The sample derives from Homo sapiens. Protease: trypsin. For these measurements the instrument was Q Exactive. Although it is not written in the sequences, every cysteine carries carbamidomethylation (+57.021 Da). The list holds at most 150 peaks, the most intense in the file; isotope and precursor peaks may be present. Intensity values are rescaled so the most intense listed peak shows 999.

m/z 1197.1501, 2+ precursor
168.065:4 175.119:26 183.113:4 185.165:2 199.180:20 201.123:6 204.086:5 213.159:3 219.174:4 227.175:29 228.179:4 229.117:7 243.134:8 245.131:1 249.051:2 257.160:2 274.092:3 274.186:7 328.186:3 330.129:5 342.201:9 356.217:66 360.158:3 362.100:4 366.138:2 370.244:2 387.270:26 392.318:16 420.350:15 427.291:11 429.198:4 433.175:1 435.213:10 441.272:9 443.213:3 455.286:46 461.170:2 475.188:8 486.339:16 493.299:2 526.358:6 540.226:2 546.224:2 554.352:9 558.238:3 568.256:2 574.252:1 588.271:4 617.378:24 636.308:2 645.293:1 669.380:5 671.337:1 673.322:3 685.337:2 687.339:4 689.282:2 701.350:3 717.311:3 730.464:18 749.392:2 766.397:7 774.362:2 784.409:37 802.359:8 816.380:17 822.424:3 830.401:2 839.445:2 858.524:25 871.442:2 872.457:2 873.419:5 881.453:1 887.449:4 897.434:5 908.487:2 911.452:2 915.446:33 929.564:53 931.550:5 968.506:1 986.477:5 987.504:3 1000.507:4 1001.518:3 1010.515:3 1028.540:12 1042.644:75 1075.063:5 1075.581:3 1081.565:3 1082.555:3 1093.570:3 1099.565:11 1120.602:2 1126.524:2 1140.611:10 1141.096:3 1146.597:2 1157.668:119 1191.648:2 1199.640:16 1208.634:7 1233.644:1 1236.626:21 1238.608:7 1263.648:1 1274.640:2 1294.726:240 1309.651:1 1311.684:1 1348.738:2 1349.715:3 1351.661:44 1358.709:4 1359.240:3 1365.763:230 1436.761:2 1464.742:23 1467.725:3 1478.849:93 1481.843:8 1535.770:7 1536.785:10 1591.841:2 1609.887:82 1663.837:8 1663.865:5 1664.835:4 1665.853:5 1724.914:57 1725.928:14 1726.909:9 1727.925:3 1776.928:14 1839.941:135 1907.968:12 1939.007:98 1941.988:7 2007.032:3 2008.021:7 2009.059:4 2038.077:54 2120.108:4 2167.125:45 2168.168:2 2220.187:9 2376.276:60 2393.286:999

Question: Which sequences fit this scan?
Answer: LLEVVDDMLAHDIAQLMVLVR
Match confidence: 0.99

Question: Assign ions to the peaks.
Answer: 175.12 (y1) | 185.17 (internal-VL-CO) | 199.18 (a2) | 201.12 (internal-EV-CO) | 213.16 (internal-VL) | 227.18 (b2) | 228.18 (b2 M+1) | 229.12 (internal-EV) | 243.13 (internal-LE) | 245.13 (internal-ML) | 257.16 (y2-NH3) | 274.19 (y2) | 328.19 (internal-EVV) | 330.13 (internal-VDD) | 342.20 (internal-LEV) | 356.22 (b3) | 360.16 (internal-DML) | 362.10 (internal-DDM) | 370.24 (y3-NH3) | 387.27 (y3) | 427.29 (a4) | 429.20 (internal-VVDD) | 441.27 (internal-LEVV) | 443.21 (internal-EVVD) | 455.29 (b4) | 461.17 (internal-VDDM) | 475.19 (internal-DDML) | 486.34 (y4) | 526.36 (a5) | 554.35 (b5) | 617.38 (y5) | 669.38 (b6) | 730.46 (y6) | 766.40 (b7-H2O) | 784.41 (b7) | 858.52 (y7) | 887.45 (a8) | 897.43 (b8-H2O) | 915.45 (b8) | 929.56 (y8) | 1010.52 (b9-H2O) | 1028.54 (b9) | 1042.64 (y9) | 1075.06 (y19-H2O++) | 1081.57 (b10-H2O) | 1099.57 (b10) | 1140.61 (y20++) | 1157.67 (y10) | 1208.63 (a11) | 1236.63 (b11) | 1294.73 (y11) | 1348.74 (y12-NH3) | 1351.66 (b12) | 1365.76 (y12) | 1464.74 (b13) | 1478.85 (y13) | 1535.77 (b14) | 1536.79 (b14 M+1) | 1609.89 (y14) | 1663.84 (b15) | 1664.84 (b15 M+1) | 1724.91 (y15) | 1725.93 (y15 M+1) | 1776.93 (b16) | 1839.94 (y16) | 1907.97 (b17) | 1939.01 (y17) | 2007.03 (b18) | 2008.02 (b18 M+1) | 2038.08 (y18) | 2120.11 (b19) | 2167.13 (y19) | 2393.29 (precursor)

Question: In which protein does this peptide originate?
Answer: EH domain-containing protein 3 (EHD3, Q9NZN3), residues 378 to 398.

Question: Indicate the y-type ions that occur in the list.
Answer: y1, y2, y3, y4, y5, y6, y7, y8, y9, y10, y11, y12, y13, y14, y15, y16, y17, y18, y19 and y20.

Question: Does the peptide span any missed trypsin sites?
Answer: It has none.

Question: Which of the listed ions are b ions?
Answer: b2, b3, b4, b5, b6, b7, b8, b9, b10, b11, b12, b13, b14, b15, b16, b17, b18 and b19.